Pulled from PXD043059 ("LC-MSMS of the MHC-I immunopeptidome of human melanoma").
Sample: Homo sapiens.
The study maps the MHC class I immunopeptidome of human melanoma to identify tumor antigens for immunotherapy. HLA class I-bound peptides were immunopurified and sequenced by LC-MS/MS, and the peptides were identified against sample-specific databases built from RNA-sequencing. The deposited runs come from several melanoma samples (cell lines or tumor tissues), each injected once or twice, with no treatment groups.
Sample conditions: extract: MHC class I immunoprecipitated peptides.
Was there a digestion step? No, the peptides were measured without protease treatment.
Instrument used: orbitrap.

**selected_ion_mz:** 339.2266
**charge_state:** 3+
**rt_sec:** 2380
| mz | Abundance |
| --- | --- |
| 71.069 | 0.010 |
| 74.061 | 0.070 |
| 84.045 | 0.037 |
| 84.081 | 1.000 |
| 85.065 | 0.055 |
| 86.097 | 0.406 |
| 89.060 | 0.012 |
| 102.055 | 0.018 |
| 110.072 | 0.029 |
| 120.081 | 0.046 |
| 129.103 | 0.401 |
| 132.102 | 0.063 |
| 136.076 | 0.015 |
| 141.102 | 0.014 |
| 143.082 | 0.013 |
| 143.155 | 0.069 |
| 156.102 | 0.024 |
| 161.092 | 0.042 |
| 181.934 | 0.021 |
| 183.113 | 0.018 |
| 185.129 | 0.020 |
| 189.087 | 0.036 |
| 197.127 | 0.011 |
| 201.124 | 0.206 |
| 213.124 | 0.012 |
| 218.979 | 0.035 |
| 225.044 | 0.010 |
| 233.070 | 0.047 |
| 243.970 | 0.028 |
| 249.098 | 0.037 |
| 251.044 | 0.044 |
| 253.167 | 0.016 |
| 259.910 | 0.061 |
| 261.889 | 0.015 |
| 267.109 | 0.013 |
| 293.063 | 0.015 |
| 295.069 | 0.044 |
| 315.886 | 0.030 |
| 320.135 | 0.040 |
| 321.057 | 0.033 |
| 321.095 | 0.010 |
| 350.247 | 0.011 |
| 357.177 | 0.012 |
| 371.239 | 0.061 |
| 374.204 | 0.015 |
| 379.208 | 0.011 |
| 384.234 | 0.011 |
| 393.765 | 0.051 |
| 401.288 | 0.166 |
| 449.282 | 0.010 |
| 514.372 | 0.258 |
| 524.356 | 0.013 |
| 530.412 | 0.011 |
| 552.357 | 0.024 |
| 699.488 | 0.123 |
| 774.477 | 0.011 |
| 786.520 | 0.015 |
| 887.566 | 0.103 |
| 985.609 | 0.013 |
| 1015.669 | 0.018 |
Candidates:
  KTSGKIRLL, 0.99
Modified residues: none; Elemental formula: C45H86N14O12; Share of listed intensity explained: 57%; Cleavages seen: 7 of 8; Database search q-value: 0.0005; Protein: E3 SUMO-protein ligase RanBP2 (RANBP2, P49792); Species: Homo sapiens; Precursor neutral mass: 1014.658 Da
Peaks accounted for: y(1) = 132.10 | y(3) = 401.29 | y(4) = 514.37 | y(6) = 699.49 | y(6) 2+ = 350.25 | y(7) = 786.52 | y(7) 2+ = 393.77 | y(8) = 887.57 | b(4) = 374.20 | b(2)-NH3 = 213.12 | b(4)-NH3 = 357.18 | precursor = 1015.67 | imm(T) = 74.06 | imm(K-NH3) = 84.08 | imm(L/I) = 86.10